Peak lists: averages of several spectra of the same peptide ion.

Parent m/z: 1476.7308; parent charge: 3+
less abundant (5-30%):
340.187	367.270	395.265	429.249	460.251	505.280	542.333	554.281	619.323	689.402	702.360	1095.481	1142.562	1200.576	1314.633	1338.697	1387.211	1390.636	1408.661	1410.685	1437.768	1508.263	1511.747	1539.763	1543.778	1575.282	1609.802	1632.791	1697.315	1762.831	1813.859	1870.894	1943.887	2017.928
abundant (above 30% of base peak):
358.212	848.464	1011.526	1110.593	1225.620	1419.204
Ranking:
1) IAPIFFNTMEDAGALPIEVDVSNLNM[+15.9949]GDVIDVYPYKGEVR	0.90
Chemical formula: C199H307N47O63S2; Intensity explained: 86%; Bond coverage: 19 of 39; Source protein: Aconitate hydratase B (acnB, P36683); Organism: Escherichia coli
Annotation: 340.187 -> int. PIE, 358.212 -> int. PIF, 367.270 -> a4, 395.265 -> b4, 429.249 -> int. APIF, 460.251 -> y4, 505.280 -> int. PIFF, 542.333 -> b5, 554.281 -> int. PIEVD, 619.323 -> int. PIFFN, 689.402 -> b6, 848.464 -> y7, 1011.526 -> y8, 1110.593 -> y9, 1142.562 -> y20(2+), 1225.620 -> y10, 1338.697 -> y11, 1387.211 -> y25-64(2+), 1390.636 -> b13-17, 1410.685 -> y25-17(2+), 1419.204 -> y25(2+), 1437.768 -> y12, 1539.763 -> y28(2+), 1575.282 -> y29(2+), 1609.802 -> y14, 1632.791 -> y30(2+), 1697.315 -> y31(2+), 1762.831 -> y32(2+), 1870.894 -> y16, 1943.887 -> y35(2+)

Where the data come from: The sample was obtained from Escherichia coli. Acquired with HCD fragmentation.